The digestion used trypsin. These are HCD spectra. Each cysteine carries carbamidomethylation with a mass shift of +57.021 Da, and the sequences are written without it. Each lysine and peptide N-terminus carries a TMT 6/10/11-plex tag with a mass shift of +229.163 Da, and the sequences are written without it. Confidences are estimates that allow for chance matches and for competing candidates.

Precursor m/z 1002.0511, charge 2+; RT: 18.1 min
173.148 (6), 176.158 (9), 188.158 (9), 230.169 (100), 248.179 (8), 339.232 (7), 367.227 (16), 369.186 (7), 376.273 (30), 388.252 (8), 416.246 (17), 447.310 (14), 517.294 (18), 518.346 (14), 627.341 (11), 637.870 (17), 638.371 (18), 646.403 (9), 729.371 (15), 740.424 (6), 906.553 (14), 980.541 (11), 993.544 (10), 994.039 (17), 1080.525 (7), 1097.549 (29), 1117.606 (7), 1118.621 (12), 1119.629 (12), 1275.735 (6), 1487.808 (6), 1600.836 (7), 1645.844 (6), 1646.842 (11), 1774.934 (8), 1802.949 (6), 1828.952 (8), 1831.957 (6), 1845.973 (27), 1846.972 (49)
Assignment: WTPDRPDFLQAAK 50% or WTPDRPDFIQAAK 50%
Ion assignments for the first candidate: 376.273 y1 +K, 447.310 y2 +A, 518.346 y3 +A, 646.403 y4 +Q, 906.553 y6 +FL, 637.870 y9(2+) +RPD, 416.246 b1 +W, 517.294 b2 +T, 729.371 b4 +PD, 1097.549 b7 +RPD, 1080.525 b7-NH3, 388.252 a1, 993.544 precursor-NH3(2+), 369.186 internal PDR, 230.169 tag ion, 638.371 y9(2+) 13C, 994.039 precursor-NH3(2+) 13C